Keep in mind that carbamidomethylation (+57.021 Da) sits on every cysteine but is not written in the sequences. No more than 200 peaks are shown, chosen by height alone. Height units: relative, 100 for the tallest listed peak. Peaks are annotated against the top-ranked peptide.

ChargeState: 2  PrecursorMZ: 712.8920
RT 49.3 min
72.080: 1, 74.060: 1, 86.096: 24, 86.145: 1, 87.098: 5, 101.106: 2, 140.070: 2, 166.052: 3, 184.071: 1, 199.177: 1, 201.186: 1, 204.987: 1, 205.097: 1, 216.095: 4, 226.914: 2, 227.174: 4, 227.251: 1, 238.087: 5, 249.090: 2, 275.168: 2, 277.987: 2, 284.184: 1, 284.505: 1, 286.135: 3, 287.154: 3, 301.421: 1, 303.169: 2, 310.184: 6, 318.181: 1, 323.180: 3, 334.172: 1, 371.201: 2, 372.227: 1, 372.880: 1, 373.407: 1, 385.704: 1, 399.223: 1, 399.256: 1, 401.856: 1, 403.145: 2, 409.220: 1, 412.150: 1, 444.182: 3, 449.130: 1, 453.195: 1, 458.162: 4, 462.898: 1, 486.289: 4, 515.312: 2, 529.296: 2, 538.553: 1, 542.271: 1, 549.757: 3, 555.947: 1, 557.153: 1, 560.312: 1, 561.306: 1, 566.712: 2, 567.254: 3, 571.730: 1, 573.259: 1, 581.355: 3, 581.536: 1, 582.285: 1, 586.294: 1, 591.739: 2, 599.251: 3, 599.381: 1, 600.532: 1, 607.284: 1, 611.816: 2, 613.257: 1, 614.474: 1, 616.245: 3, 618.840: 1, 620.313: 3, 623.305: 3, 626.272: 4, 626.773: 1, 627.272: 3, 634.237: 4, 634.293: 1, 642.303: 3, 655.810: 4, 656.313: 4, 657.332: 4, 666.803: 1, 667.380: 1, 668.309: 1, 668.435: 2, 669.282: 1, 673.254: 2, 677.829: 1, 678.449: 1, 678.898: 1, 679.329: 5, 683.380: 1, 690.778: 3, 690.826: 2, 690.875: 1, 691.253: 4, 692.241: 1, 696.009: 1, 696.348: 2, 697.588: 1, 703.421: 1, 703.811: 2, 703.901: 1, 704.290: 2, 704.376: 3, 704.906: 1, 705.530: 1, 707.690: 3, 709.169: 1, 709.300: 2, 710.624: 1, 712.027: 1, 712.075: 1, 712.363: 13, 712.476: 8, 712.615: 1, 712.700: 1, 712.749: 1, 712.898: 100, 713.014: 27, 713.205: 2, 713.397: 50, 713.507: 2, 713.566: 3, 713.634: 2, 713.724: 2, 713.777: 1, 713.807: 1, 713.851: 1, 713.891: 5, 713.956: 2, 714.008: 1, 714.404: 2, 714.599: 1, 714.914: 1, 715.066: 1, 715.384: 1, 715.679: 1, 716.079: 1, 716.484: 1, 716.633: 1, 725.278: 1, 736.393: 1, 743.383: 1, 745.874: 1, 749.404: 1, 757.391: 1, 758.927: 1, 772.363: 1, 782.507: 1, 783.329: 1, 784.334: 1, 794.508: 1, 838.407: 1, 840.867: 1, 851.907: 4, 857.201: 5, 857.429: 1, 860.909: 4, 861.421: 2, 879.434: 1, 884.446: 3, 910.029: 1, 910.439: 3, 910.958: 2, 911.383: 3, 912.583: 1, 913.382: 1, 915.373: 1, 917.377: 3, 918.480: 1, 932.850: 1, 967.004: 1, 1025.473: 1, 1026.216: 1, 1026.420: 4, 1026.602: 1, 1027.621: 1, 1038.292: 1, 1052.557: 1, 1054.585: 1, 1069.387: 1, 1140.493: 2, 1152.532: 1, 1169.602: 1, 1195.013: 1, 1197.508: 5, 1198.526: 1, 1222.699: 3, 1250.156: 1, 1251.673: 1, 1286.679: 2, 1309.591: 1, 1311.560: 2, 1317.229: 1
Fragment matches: imm(V) = 72.080 | imm(L/I) = 86.096 | imm(L/I) isotope = 87.098 | b3 = 371.201 | prec-H2O 2+ = 703.901 | prec-NH3 2+ = 704.376 | prec 2+ = 712.898 | prec 2+ isotope = 713.397 | b8 = 884.446 | b10 = 1052.557 | y10 = 1054.585 | y11 = 1169.602 | y12-NH3 = 1251.673
Peptide matches:
1. RVDSPSELPAVVR, probability 0.60
Probable co-eluting peptide: ILGDLQDTNYDR/2 at m/z 711.85, with b2 = 227.174 | b4 = 399.223 | y4 = 567.254 | y6 = 783.329 | y7 = 911.383

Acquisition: The sample derives from Haloferax mediterranei ATCC 33500. Experimental condition: strain: R-4 (ATCC 33500); material: membrane fraction (detergent micelles); genotype: wild type; treatment: anaerobic with 50 mM nitrate (denitrifying); time: 6 days anaerobic incubation; medium: 20% salt water with 0.5% yeast extract; extract: Triton X-100 solubilised membrane proteins; method: reversed-phase peptide LC, positive ESI QTOF, Auto MS/MS. Digestion: trypsin. For these spectra the fragmentation method was CID.